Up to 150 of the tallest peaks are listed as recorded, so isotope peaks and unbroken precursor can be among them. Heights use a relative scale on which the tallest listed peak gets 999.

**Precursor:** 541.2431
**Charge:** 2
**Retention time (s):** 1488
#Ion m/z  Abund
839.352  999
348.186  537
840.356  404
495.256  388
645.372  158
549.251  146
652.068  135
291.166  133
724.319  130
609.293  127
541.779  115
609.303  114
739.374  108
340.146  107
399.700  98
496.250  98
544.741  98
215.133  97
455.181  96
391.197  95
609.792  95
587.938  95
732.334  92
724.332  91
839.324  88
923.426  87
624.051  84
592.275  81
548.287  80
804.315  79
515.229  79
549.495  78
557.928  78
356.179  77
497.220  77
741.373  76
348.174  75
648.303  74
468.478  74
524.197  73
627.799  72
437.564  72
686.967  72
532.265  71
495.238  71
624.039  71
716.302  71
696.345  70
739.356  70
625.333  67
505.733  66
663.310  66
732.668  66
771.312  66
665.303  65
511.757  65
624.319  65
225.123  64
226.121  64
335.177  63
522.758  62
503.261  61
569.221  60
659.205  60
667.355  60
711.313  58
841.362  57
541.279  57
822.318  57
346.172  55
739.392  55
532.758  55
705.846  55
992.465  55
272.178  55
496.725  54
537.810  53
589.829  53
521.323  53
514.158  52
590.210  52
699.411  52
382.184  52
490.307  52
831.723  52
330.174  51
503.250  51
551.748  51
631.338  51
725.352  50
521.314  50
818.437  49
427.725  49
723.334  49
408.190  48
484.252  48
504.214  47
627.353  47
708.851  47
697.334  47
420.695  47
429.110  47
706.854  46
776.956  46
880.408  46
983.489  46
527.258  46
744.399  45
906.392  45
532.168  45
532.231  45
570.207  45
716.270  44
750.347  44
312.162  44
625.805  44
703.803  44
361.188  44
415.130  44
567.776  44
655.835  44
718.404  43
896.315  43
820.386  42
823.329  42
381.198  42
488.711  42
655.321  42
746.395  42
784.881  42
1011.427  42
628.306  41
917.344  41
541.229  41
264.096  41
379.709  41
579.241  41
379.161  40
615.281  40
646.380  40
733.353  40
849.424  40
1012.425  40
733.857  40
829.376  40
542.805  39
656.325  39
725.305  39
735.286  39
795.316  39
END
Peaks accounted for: 291.17 y_3, 348.19 y_4, 495.26 y_5, 609.30 y_6, 724.33 y_7, 839.35 y_8, 330.17 y_4-H2O, 592.28 y_6-NH3, 822.32 y_8-NH3, 225.12 b_2-H2O, 340.15 b_3-H2O, 455.18 b_4-H2O, 569.22 b_5-H2O, 570.21 b_5-NH3, 532.23 p-H2O^2, 840.36 y_8+i, 841.36 y_8+2i
Proposed peptides:
1. EIDDNFGSGK [high]
Modified residues: none
Formula: C45H68N12O19
Intensity explained: 29%
Backbone bonds with an ion: 6 of 9
From protein: Roadblock/LAMTOR2 domain-containing protein (NEF87_002695, A0ABY6HSC1)
Position in protein: 122-131
Precursor neutral mass: 1080.472 Da

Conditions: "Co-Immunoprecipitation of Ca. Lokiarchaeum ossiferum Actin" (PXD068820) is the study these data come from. Sampled organism(s): Candidatus Lokiarchaeum ossiferum. Recorded for this sample: material: formaldehyde-crosslinked cell lysate; treatment: IgG beads (control); extract: immunoprecipitation, on-bead digest. Cleavage enzyme: trypsin. Mass spectrometer used: timsTOF HT.